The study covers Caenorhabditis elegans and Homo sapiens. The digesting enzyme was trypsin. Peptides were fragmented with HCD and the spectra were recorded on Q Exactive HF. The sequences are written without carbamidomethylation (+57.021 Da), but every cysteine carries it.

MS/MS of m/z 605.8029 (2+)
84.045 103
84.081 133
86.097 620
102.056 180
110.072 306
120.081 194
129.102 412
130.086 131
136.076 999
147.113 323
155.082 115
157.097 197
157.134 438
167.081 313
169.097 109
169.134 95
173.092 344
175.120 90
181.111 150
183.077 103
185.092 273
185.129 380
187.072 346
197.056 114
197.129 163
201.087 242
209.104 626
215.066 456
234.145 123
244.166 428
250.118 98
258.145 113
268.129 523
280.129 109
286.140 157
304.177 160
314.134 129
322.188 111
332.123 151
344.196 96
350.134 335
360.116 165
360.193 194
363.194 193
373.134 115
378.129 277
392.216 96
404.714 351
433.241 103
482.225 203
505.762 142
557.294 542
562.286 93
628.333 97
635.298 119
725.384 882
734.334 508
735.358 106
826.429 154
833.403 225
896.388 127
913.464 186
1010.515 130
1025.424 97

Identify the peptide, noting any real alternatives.
EAPSTPAPSEPK
How sure: 99%
Alternative assignments: n/a

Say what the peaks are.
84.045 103 immonium E-H2O
84.081 133 immonium K-NH3
86.097 620 n/a
102.056 180 a1
110.072 306 n/a
120.081 194 n/a
129.102 412 y1-H2O
130.086 131 y1-NH3
136.076 999 n/a
147.113 323 y1
155.082 115 n/a
157.097 197 n/a
157.134 438 n/a
167.081 313 n/a
169.097 109 n/a
169.134 95 n/a
173.092 344 a2
175.120 90 n/a
181.111 150 n/a
183.077 103 b2-H2O
185.092 273 n/a
185.129 380 n/a
187.072 346 n/a
197.056 114 n/a
197.129 163 n/a
201.087 242 b2
209.104 626 n/a
215.066 456 n/a
234.145 123 n/a
244.166 428 y2
250.118 98 n/a
258.145 113 n/a
268.129 523 int. PST-H2O
280.129 109 b3-H2O
286.140 157 int. PST
304.177 160 n/a
314.134 129 int. PSE
322.188 111 n/a
332.123 151 n/a
344.196 96 n/a
350.134 335 n/a
360.116 165 n/a
360.193 194 n/a
363.194 193 y7²⁺
373.134 115 n/a
378.129 277 n/a
392.216 96 n/a
404.714 351 y8-H2O²⁺
433.241 103 n/a
482.225 203 int. PAPSE
505.762 142 y10²⁺
557.294 542 y5
562.286 93 n/a
628.333 97 y6
635.298 119 n/a
725.384 882 y7
734.334 508 n/a
735.358 106 n/a
826.429 154 y8
833.403 225 n/a
896.388 127 n/a
913.464 186 y9
1010.515 130 y10
1025.424 97 n/a